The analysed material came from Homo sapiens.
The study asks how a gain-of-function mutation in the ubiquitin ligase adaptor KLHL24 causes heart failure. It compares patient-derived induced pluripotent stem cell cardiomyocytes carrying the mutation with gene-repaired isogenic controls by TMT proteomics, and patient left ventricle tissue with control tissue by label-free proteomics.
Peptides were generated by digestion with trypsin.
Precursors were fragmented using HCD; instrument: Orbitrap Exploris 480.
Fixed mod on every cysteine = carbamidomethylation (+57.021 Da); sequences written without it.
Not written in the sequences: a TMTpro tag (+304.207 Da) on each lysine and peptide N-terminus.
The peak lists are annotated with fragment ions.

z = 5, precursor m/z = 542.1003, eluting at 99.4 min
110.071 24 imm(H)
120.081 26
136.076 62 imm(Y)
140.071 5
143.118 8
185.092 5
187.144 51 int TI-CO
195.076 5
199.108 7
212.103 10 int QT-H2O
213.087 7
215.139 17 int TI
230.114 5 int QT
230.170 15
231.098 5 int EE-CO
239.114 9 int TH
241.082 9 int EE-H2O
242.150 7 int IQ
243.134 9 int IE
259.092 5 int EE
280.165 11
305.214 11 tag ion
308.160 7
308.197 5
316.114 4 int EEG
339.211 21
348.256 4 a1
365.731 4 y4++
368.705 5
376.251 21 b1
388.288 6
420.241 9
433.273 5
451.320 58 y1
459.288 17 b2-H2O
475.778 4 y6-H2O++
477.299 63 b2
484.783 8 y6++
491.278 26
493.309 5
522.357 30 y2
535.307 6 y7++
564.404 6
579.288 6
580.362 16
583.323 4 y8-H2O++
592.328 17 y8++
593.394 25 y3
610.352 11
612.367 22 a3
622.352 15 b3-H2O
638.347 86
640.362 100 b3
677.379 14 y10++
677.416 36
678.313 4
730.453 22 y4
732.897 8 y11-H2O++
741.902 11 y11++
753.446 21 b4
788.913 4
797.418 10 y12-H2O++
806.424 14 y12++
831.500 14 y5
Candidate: ATYIQTIEEGINTHTHAAK, 0.99
Modified residues: only the fixed ones; Molecular formula: C107[13C]14H194N28[15N]4O37; Mass error: +0.6 ppm; Taxon: Homo sapiens